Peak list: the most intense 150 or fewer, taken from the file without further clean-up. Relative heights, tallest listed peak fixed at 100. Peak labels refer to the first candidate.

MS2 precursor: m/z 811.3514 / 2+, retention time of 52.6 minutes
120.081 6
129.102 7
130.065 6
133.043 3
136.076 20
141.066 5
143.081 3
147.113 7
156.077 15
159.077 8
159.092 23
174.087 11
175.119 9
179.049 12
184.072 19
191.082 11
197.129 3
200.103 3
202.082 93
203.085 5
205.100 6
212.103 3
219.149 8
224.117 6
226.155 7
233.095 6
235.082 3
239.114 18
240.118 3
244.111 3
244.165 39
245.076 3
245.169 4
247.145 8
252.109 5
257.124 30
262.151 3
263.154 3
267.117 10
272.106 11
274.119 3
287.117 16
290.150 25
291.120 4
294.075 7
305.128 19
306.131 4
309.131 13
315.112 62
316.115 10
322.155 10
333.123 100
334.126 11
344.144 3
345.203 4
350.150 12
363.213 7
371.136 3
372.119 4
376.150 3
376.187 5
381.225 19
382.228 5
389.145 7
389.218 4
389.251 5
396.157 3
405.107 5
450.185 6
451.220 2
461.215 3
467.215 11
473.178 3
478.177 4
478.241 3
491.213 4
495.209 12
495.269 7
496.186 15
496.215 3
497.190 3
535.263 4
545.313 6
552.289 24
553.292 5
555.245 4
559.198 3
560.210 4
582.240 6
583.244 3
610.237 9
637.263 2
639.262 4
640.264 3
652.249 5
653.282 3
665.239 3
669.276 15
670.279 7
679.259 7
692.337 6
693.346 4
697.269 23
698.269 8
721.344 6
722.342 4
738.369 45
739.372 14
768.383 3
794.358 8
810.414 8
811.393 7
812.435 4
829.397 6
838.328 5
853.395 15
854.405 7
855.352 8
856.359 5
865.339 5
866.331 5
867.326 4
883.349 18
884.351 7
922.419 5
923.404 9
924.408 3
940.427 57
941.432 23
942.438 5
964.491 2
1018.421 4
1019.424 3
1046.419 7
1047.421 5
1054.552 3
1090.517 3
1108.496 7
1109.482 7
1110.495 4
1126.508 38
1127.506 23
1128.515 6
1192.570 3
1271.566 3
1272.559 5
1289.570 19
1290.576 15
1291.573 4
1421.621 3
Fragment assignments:
147.113 y1
244.165 y2
381.225 y3
495.269 y4
552.289 y5
738.369 y6
853.395 y7
940.427 y8
1126.508 y9
1289.570 y10
202.082 b2
333.123 b3
496.186 b4
129.102 y1-H2O
226.155 y2-H2O
363.213 y3-H2O
478.241 y4-NH3
535.263 y5-NH3
721.344 y6-NH3
922.419 y8-H2O
923.404 y8-NH3
1108.496 y9-H2O
1109.482 y9-NH3
555.245 y9-NH3 2+
1271.566 y10-H2O
184.072 b2-H2O
315.112 b3-H2O
478.177 b4-H2O
174.087 a2
305.128 a3
205.100 internal-TM-CO
233.095 internal-TM
252.109 internal-NH
274.119 internal-WS
309.131 internal-GNH
322.155 internal-YW-CO
350.150 internal-YW
371.136 internal-WSD-H2O
389.145 internal-WSD
396.157 internal-TMY
473.178 internal-DWGN
495.209 internal-WGNH
582.240 internal-TMYW
136.076 immonium Y
159.092 immonium W
203.085 b2 iso1
245.169 y2 iso1
306.131 a3 iso1
316.115 b3-H2O iso1
334.126 b3 iso1
382.228 y3 iso1
496.215 internal-WGNH iso1
497.190 b4 iso1
553.292 y5 iso1
583.244 internal-TMYW iso1
722.342 y6-NH3 iso1
739.372 y6 iso1
854.405 y7 iso1
924.408 y8-NH3 iso1
941.432 y8 iso1
942.438 y8 iso2
1110.495 y9-NH3 iso1
1127.506 y9 iso1
1128.515 y9 iso2
1290.576 y10 iso1
1291.573 y10 iso2
Proposed peptide: [Carbamyl]-GTMYWSDWGNHPK
Confidence in the match: 0.90
PTMs: carbamylation on the N-terminus
Chemical formula: C73H96N20O21S
Error: +6.3 ppm
Cleavages seen: 11 of 12
Source protein: Prolow-density lipoprotein receptor-related protein 1 (LRP1, Q07954)
Position in protein: 4013-4025
Order taken from the database: G1-T2

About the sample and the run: Sample organism: Homo sapiens. The sample: clinical group: histologically normal; time: adult; material: monocytes; extract: basic reversed-phase peptide fractionation; method: basic reversed-phase fractionation, LTQ Orbitrap Elite; fraction: 27. The digest was prepared with trypsin. The peptide ions were fragmented by HCD.